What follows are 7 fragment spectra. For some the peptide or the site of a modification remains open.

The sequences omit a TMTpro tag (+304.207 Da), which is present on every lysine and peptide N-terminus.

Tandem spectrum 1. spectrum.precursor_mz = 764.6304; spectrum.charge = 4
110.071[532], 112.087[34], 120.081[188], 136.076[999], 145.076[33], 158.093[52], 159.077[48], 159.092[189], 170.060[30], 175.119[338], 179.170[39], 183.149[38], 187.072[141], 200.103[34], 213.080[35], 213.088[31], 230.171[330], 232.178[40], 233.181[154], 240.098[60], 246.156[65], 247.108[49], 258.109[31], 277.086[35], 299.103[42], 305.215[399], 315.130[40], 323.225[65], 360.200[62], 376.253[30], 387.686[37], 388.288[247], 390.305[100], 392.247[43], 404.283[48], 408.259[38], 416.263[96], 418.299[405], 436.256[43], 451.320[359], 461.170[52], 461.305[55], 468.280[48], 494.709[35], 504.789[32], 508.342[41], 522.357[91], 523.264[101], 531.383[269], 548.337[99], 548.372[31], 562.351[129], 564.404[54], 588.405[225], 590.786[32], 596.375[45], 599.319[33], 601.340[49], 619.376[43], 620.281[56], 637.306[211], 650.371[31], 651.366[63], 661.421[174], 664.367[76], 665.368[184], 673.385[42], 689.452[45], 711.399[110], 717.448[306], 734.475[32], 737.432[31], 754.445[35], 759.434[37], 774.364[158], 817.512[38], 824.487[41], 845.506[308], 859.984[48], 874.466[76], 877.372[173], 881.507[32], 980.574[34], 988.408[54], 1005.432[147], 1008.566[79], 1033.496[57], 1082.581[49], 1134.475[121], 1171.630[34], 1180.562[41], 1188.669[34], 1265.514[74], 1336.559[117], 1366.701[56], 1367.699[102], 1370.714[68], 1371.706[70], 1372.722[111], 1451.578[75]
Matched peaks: 175.119 (y1); 246.156 (y2); 360.200 (y3); 523.264 (y4); 637.306 (y5); 774.364 (y6); 387.686 (y6^2); 877.372 (y7); 1005.432 (y8); 1134.475 (y9); 1265.514 (y10); 1336.559 (y11); 1451.578 (y12); 418.299 (b1); 531.383 (b2); 588.405 (b3); 717.448 (b4); 845.506 (b5); 1008.566 (b6); 1171.630 (b7); 859.984 (b9^2); 158.093 (y1-NH3); 620.281 (y5-NH3); 988.408 (y8-NH3); 494.709 (y8-NH3^2); 390.305 (a1); 689.452 (a4); 817.512 (a5); 980.574 (a6); 159.077 (internal GE-CO); 187.072 (internal GE); 240.098 (internal EQ-H2O); 258.109 (internal EQ); 315.130 (internal GEQ); 548.337 (internal KD); 596.375 (internal YK); 619.376 (internal KDA); 711.399 (internal YKD); 759.434 (internal YYK); 874.466 (internal YYKD); 110.071 (immonium H); 112.087 (immonium R-NH3); 136.076 (immonium Y); 305.215 (intact tag)
Peptide call: LLGEQYYKDAMEQCHNYNAR isolated at M+1, probability 99%
Modifications: only the fixed ones
Molecular formula: C121[13C]14H206N32[15N]4O40S2
Matched intensity: 61%
Organism: Homo sapiens

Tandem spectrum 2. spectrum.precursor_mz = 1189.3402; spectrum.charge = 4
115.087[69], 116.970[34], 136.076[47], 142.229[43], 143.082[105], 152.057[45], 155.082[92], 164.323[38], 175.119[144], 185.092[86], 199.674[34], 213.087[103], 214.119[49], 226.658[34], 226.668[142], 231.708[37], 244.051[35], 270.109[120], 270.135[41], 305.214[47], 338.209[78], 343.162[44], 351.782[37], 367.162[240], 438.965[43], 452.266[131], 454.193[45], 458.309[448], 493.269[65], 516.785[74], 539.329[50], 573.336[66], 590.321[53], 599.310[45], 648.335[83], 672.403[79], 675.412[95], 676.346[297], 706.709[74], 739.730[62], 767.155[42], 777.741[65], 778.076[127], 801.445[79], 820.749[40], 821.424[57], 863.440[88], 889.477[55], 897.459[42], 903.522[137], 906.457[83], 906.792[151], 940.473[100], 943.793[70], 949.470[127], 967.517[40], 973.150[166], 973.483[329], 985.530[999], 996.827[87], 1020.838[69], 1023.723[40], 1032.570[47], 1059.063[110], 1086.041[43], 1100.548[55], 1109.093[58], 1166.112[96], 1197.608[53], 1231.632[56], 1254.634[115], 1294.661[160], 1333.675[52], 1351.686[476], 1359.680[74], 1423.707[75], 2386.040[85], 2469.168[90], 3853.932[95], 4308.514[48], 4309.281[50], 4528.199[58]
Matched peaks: 175.119 (y1); 458.309 (y4); 573.336 (y5); 672.403 (y6); 801.445 (y7); 985.530 (y9); 493.269 (y9^2); 1197.608 (y11); 599.310 (y11^2); 1254.634 (y12); 1351.686 (y13); 676.346 (y13^2); 675.412 (b3); 338.209 (b3^2); 903.522 (b5); 452.266 (b5^2); 1032.570 (b6); 516.785 (b6^2); 590.321 (b7^2); 1294.661 (b8); 1423.707 (b9); 1059.063 (b12^2); 1166.112 (b14^2); 777.741 (b14^3); 820.749 (b15^3); 863.440 (b16^3); 906.457 (b17^3); 949.470 (b18^3); 973.150 (b19^3); 996.827 (b20^3); 967.517 (y9-H2O); 1333.675 (y13-H2O); 115.087 (internal AA-CO); 143.082 (internal AA); 155.082 (internal PG); 185.092 (internal PS); 213.087 (internal PD); 214.119 (internal AAA); 270.109 (internal GPD); 343.162 (internal EAAA); 367.162 (internal PGPD); 305.214 (intact tag); 778.076 (b14^3+i); 906.792 (b17^3+i); 973.483 (b19^3+i)
Peptide call: RVDIDEFDENKFVDEQEEAAAAAAEPGPDPSEVDGLLR isolated at M+2, probability 75%; RVDIDEFDENKFVDEQ[Deamidated]EEAAAAAAEPGPDPSEVDGLLR isolated at M+1, probability 20%
Organism: Homo sapiens

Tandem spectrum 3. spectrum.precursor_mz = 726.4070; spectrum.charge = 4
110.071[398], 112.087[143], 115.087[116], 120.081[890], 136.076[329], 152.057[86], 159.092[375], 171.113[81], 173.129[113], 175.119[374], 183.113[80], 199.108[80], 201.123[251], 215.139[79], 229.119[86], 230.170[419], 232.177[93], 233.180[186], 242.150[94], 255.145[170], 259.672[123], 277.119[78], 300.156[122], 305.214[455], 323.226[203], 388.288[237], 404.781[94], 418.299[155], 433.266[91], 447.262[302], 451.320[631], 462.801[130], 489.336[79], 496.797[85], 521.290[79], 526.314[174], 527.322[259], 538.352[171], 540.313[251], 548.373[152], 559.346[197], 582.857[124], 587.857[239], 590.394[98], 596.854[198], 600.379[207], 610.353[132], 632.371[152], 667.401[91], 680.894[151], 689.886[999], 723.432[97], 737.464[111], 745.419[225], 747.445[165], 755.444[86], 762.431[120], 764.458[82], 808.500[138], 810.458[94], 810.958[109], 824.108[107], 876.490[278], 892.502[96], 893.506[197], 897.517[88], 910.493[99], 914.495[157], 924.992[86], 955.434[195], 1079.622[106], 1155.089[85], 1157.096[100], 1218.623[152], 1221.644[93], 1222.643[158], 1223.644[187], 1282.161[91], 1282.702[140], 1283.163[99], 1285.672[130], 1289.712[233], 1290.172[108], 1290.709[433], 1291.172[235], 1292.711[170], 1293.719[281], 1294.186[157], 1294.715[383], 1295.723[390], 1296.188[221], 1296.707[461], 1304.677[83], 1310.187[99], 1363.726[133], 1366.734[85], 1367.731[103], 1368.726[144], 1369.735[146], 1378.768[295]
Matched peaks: 451.320 (y1); 462.801 (y5^2); 527.322 (y6^2); 1282.702 (y8); 762.431 (y10^2); 259.672 (b2^2); 447.262 (b5^2); 496.797 (b6^2); 1079.622 (b7); 540.313 (b7^2); 596.854 (b8^2); 632.371 (b9^2); 1378.768 (b10); 689.886 (b10^2); 810.458 (b12^2); 924.992 (b14^2); 590.394 (y2-NH3); 737.464 (y3-NH3); 808.500 (y4-NH3); 600.379 (b3-NH3); 747.445 (b4-NH3); 876.490 (b5-NH3); 300.156 (internal LAD); 112.087 (immonium R-NH3); 120.081 (immonium F); 305.214 (intact tag); 810.958 (b12^2+i)
Peptide call: GRVFEVSLADLQNDEVAFRK isolated at M+1, probability 99%
Modifications: only the fixed ones
Molecular formula: C117[13C]14H211N31[15N]4O38
Matched intensity: 35%
Organism: Homo sapiens

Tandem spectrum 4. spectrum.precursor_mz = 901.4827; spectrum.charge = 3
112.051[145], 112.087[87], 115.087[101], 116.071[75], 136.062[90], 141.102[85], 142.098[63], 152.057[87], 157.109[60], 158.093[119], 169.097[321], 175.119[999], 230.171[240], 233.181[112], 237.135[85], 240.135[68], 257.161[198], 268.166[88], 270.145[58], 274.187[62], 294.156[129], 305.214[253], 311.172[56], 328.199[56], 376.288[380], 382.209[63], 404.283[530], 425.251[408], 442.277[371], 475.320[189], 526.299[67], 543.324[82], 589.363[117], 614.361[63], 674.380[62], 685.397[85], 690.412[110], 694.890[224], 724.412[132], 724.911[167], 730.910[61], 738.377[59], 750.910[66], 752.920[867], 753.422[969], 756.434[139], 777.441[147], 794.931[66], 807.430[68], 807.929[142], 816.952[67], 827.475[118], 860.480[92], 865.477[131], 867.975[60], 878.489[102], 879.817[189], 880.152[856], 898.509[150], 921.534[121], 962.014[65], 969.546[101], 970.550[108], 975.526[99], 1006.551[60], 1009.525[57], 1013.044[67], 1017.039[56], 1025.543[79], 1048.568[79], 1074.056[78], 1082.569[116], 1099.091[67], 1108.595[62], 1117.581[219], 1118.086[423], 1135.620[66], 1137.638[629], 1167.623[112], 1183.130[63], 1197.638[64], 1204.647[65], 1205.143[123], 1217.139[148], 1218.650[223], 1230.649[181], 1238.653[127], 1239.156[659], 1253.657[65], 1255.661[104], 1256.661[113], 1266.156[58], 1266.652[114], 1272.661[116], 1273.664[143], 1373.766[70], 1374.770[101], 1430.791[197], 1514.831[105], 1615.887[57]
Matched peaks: 175.119 (y1); 274.187 (y2); 442.277 (y4); 543.324 (y5); 614.361 (y6); 685.397 (y7); 756.434 (y8); 827.475 (y9); 898.509 (y10); 969.546 (y11); 1137.638 (y13); 724.412 (y16^2); 404.283 (b1); 475.320 (b2); 589.363 (b3); 690.412 (b4); 777.441 (b5); 878.489 (b6); 1006.551 (b7); 157.109 (y1-H2O); 158.093 (y1-NH3); 257.161 (y2-NH3); 328.199 (y3-NH3); 425.251 (y4-NH3); 526.299 (y5-NH3); 1373.766 (y15-NH3); 1430.791 (y16-NH3); 860.480 (b6-H2O); 1255.661 (b24-NH3^2); 376.288 (a1); 879.817 (parent-CH4SO^3); 240.135 (internal PAA); 268.166 (internal PAV); 270.145 (internal ATP); 311.172 (internal PAAA); 382.209 (internal PAAAA); 112.087 (immonium R-NH3); 305.214 (intact tag); 724.911 (y16^2+i); 880.152 (parent-CH4SO^3+i); 970.550 (y11+i); 1374.770 (y15-NH3+i)
Peptide call: VANTSTQTM[Oxidation]GPRPAAAAAAATPAVR isolated at M+1, probability 98%
Modifications: oxidation on M9
Molecular formula: C107[13C]7H194N34[15N]2O37S
Matched intensity: 48%
Organism: Homo sapiens

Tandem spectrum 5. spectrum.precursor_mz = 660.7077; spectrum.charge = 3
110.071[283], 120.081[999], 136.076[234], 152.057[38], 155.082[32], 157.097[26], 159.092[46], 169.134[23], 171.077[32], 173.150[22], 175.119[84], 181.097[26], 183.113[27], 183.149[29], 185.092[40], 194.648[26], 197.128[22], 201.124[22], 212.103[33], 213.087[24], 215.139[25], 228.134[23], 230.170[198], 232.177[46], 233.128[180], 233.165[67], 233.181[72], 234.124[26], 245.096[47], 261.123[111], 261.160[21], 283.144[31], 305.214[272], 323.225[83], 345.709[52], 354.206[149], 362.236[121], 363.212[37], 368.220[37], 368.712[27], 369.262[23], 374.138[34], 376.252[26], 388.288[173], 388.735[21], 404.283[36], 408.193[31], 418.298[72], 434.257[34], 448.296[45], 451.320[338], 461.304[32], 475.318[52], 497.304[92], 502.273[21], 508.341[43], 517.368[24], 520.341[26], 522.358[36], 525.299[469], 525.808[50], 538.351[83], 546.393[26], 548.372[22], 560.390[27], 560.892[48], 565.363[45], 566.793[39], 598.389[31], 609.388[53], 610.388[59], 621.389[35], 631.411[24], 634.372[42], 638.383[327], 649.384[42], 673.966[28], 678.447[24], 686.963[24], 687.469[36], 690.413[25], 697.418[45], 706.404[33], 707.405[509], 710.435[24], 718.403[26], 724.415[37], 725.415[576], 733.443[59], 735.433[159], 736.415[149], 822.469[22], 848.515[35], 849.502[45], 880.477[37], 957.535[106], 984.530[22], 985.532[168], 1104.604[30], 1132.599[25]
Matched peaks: 451.320 (y1); 538.351 (y2); 621.389 (y3); 735.433 (y4); 368.220 (y4^2); 848.515 (y5); 362.236 (b1); 525.299 (b2); 638.383 (b3); 725.415 (b4); 822.469 (b5); 985.532 (b6); 1132.599 (b7); 520.341 (y2-H2O); 718.403 (y4-NH3); 707.405 (b4-H2O); 497.304 (a2); 610.388 (a3); 697.418 (a4); 957.535 (a6); 1104.604 (a7); 157.097 (internal SP-CO); 171.077 (internal T[Dehydrated]S); 183.113 (internal IS-H2O); 185.092 (internal SP); 201.124 (internal IS); 228.134 (internal IN); 233.128 (internal PY-CO); 233.165 (internal FI-CO); 261.123 (internal PY); 261.160 (internal FI); 408.193 (internal PYF); 120.081 (immonium F); 136.076 (immonium Y); 305.214 (intact tag)
Peptide call: GYISPYFINT[Dehydrated]SK, probability 85%
Modifications: dehydration on T10
Molecular formula: C82[13C]14H144N16[15N]4O24
Precursor error: -0.0 ppm
Matched intensity: 63%
Organism: Homo sapiens

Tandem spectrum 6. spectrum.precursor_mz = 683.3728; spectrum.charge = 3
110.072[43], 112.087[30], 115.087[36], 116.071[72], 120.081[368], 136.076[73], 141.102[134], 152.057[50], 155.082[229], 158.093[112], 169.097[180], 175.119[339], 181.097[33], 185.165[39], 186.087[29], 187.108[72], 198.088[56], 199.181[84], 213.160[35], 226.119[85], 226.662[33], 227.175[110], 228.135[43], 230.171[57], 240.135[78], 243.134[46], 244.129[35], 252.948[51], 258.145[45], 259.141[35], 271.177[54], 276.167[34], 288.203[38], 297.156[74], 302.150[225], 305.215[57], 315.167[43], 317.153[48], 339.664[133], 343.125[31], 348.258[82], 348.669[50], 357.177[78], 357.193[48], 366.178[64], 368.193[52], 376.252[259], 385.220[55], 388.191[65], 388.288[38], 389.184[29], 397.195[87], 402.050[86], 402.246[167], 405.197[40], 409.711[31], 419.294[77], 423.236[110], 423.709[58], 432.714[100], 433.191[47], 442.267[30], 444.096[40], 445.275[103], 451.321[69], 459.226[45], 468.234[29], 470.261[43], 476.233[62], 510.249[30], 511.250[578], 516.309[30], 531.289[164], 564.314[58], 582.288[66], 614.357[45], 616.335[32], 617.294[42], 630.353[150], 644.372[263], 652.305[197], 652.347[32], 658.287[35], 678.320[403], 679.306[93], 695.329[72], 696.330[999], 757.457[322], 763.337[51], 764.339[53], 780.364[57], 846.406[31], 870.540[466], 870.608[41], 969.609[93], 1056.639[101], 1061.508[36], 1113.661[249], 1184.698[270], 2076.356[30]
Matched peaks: 175.119 (y1); 288.203 (y2); 402.246 (y3); 531.289 (y4); 644.372 (y5); 757.457 (y6); 870.540 (y7); 969.609 (y8); 1056.639 (y9); 1113.661 (y10); 1184.698 (y11); 376.252 (b1); 511.250 (b2); 582.288 (b3); 696.330 (b4); 158.093 (y1-NH3); 271.177 (y2-NH3); 385.220 (y3-NH3); 678.320 (b4-H2O); 679.306 (b4-NH3); 846.406 (b6-H2O); 1061.508 (b9-H2O); 348.258 (a1); 141.102 (internal PA-CO); 169.097 (internal PA); 185.165 (internal VI-CO); 186.087 (internal AN); 187.108 (internal SV); 199.181 (internal IL-CO); 213.160 (internal VI); 226.119 (internal GSV-H2O); 227.175 (internal IL); 228.135 (internal NL); 240.135 (internal PAA); 243.134 (internal LE); 244.129 (internal GSV); 297.156 (internal PAAG); 315.167 (internal AGSV); 357.177 (internal LEN); 470.261 (internal LLEN); 112.087 (immonium R-NH3); 305.215 (intact tag)
Peptide call: AC[Dioxidation]ANPAAGSVILLENLR, probability 90%
Modifications: dioxidation on C2
Molecular formula: C81[13C]7H151N23[15N]2O28S
Precursor error: -4.4 ppm
Matched intensity: 62%
Organism: Homo sapiens

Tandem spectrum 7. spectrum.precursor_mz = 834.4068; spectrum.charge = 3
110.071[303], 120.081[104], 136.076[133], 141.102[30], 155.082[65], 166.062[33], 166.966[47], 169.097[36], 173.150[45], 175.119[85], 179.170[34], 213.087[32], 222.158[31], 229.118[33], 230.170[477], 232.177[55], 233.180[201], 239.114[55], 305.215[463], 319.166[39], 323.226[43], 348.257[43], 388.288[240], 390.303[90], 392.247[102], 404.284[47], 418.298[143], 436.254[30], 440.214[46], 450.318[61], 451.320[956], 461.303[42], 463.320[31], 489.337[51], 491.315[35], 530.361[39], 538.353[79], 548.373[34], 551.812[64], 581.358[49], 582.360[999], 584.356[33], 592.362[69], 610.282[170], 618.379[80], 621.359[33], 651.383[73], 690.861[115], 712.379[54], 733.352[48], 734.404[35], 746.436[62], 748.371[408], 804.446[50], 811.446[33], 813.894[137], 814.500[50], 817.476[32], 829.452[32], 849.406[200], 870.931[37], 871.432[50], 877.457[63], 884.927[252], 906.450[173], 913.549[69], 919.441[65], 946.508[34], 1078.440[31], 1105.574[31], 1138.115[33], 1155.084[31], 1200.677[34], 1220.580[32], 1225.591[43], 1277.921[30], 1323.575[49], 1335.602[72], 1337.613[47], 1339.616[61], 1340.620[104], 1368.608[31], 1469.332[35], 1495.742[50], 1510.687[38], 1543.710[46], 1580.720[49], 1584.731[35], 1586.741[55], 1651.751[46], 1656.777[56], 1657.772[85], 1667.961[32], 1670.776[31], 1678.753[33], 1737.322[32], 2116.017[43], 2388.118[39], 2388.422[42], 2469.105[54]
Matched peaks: 451.320 (y1); 582.360 (y2); 418.298 (b1); 489.337 (b2); 618.379 (b3); 746.436 (b4); 817.476 (b5); 946.508 (b6); 551.812 (b7^2); 690.861 (b9^2); 1495.742 (b10); 748.371 (b10^2); 390.303 (a1); 136.076 (immonium Y); 305.215 (intact tag)
Peptide call: LAEQAERYDDM[Oxidation]ATCMK isolated at M+2, probability 55%; LAEQAERYDDMATCM[Oxidation]K isolated at M+2, probability 40%
Organism: Homo sapiens

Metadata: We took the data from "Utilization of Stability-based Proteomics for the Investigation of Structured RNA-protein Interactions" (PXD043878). Sampled organism(s): Homo sapiens. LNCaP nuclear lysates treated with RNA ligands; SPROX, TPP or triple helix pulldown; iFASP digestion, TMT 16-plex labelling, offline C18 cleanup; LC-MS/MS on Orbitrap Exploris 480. The sample: strain: LNCaP; material: nuclear lysate. Proteolysis was carried out with trypsin. Fragmentation: HCD; instrument: Orbitrap Exploris 480.